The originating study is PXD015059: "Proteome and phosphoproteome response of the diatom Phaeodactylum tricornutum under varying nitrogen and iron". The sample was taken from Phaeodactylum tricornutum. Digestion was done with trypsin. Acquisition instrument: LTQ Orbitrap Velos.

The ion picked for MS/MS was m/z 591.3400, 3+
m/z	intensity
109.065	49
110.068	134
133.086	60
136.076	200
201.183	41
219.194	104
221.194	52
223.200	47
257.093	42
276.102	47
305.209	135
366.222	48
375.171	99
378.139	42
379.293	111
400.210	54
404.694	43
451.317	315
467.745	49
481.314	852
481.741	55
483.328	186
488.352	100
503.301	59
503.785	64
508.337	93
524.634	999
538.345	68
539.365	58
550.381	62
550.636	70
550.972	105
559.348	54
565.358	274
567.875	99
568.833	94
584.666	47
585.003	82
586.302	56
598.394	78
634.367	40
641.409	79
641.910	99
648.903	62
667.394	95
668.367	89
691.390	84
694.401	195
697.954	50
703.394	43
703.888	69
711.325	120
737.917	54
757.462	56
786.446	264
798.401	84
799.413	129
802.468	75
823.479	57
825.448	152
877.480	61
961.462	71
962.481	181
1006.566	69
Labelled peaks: y(1) +K[+304.2054] at 451.317, y(2) +S at 538.345, y(3) +E at 667.394, y(5) +GV at 823.479, b(6) at 802.468, b(8) +FG at 1006.566, intact tag at 305.209
Suggested sequence: [+304.2054]-GQGIAAFGVESK[+304.2054] (highly likely, 90%)
Modified residues: an iTRAQ 8-plex tag on the N-terminus and an iTRAQ 8-plex tag on K12; Formula: C65[13C]14H130N20[15N]2O23; Mass error: -6.1 ppm; Cleavages seen: 6 of 11; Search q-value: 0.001; Source protein: Uncharacterized protein (PTTT1_LOCUS28737, A0A8J9S8J9); Species: Phaeodactylum tricornutum; Precursor neutral mass: 1770.998 Da; Residues whose order the peaks leave open: G1-A6